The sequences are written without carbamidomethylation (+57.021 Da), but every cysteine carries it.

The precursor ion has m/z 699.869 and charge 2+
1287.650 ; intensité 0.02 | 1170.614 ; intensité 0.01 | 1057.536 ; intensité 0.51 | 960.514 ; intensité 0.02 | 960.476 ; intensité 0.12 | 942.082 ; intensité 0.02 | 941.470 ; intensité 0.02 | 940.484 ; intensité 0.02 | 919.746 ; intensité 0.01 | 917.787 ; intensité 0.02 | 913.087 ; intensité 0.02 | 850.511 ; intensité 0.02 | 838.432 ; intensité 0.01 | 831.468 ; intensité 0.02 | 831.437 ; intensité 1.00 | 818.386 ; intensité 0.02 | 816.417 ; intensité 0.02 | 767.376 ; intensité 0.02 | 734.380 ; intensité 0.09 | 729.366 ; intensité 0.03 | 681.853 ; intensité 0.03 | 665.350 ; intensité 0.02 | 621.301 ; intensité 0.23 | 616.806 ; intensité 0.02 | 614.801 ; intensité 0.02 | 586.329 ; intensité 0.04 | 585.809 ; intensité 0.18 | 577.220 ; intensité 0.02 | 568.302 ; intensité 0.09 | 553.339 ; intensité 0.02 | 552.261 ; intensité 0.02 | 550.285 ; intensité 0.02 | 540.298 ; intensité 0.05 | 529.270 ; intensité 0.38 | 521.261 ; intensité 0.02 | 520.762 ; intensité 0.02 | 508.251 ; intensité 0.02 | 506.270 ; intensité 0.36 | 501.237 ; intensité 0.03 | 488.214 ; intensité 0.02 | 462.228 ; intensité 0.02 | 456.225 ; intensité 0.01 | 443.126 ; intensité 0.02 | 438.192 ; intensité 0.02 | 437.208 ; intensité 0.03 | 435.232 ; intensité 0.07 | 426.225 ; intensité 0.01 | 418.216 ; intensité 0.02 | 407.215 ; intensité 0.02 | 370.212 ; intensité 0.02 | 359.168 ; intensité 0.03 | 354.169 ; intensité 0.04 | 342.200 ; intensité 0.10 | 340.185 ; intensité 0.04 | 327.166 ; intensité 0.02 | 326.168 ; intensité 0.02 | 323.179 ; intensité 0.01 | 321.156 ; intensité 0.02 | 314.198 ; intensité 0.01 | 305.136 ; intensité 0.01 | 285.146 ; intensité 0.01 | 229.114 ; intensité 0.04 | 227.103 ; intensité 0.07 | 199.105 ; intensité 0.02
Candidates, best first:
1. LDLPEPLDAPYR 99%
Molecular formula: C64H99N15O20; Monoisotopic mass: 1397.7191 Da; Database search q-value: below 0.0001; Precursor neutral mass: 1397.723 Da; Residues whose order the peaks leave open: L1-D2, P10-R12
Assignments:
| m/z | ion |
|---|---|
| 435.232 | y3 |
| 506.270 | y4 |
| 621.301 | y5 |
| 734.380 | y6 |
| 831.437 | y7 |
| 960.476 | y8 |
| 1057.536 | y9 |
| 529.270 | y9++ |
| 1170.614 | y10 |
| 585.809 | y10++ |
| 342.200 | b3 |
| 568.302 | b5 |
| 665.350 | b6 |
| 321.156 | y2-NH3 |
| 418.216 | y3-NH3 |
| 407.215 | y7-H2O++ |
| 520.762 | y9-NH3++ |
| 550.285 | b5-H2O |
| 540.298 | a5 |
| 227.103 | int PE |
| 326.168 | int DLP |
| 340.185 | int LPE |
| 521.261 | y9-NH3++ isotope |

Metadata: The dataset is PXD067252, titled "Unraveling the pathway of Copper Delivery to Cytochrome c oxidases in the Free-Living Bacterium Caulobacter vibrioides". The sample comes from Caulobacter vibrioides NA1000. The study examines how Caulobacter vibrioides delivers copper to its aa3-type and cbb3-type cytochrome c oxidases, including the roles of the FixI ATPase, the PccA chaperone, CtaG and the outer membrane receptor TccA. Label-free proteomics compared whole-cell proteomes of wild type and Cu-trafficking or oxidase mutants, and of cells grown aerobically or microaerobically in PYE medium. Experimental condition: strain: NA1000; material: whole cells. Enzymatic digestion was performed using trypsin. Acquisition was done on timsTOF Pro.